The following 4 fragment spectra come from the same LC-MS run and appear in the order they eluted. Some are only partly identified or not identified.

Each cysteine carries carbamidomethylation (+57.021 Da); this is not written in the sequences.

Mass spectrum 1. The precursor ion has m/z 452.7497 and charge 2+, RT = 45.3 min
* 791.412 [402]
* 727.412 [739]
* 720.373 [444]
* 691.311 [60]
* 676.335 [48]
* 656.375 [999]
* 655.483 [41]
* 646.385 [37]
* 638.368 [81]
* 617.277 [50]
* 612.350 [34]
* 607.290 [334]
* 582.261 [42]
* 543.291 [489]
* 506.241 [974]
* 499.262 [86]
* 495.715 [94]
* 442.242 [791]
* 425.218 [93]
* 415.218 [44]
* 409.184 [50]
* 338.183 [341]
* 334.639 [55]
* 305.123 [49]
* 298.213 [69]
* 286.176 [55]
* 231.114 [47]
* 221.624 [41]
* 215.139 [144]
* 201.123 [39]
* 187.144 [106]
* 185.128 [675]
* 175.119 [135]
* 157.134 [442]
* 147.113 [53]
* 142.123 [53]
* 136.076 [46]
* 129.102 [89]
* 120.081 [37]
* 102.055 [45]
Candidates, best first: {"IALTPSM(+15.99)R": "high, 95%"}
PTMs: oxidation on M7
Bonds covered: 6 of 7
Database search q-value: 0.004
Precursor neutral mass: 903.485 Da
Marked peaks: y1 at 175.12 | y3 at 409.18 | y4 at 506.24 | y5 at 607.29 | y6 at 720.37 | y7 at 791.41 | b2 at 185.13 | b3 at 298.21 | y4-CH4SO at 442.24 | y5-CH4SO at 543.29 | y6-CH4SO at 656.38 | y7-CH4SO at 727.41 | a2 at 157.13 | internal-LT-CO at 187.14 | internal-LT at 215.14 | internal-ALT at 286.18

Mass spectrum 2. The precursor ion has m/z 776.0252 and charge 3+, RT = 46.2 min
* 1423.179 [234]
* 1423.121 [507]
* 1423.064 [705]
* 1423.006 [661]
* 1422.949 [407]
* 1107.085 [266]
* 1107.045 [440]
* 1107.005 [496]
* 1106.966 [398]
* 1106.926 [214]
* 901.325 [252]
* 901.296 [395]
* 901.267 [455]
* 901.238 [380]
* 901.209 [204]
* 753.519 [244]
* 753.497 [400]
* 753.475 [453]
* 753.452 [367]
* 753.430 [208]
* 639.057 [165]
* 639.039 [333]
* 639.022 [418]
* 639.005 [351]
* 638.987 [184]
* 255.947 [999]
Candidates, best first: no reliable match
Precursor neutral mass: 2325.054 Da

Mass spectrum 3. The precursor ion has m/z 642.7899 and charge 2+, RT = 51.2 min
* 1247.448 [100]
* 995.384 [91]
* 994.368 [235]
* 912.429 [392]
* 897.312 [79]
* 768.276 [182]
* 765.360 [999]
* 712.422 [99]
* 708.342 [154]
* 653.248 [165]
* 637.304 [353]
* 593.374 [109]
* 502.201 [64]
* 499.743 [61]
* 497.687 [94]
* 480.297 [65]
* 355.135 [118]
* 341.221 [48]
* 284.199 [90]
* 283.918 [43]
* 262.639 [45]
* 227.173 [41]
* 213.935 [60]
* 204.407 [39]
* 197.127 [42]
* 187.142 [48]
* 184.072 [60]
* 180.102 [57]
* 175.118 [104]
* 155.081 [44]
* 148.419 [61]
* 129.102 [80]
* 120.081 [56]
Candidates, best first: no confident match
Precursor neutral mass: 1283.565 Da

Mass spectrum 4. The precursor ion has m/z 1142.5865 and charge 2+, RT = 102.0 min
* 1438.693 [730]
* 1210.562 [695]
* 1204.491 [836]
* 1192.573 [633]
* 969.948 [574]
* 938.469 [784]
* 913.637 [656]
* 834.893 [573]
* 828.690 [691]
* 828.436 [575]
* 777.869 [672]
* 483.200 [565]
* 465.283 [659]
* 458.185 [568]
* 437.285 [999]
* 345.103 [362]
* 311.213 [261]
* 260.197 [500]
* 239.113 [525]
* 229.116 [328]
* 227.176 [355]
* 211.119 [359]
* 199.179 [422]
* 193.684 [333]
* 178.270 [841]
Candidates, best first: none found
Precursor neutral mass: 2283.158 Da

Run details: Experimental condition: organism: Lepyronia quadrangularis; material: spermatostyles (pooled from several males); extract: SDS-PAGE gel slice, in-gel tryptic digest; fraction: gel slice 1. Digestion enzyme: trypsin. The mass spectrometer was Orbitrap Fusion Lumos.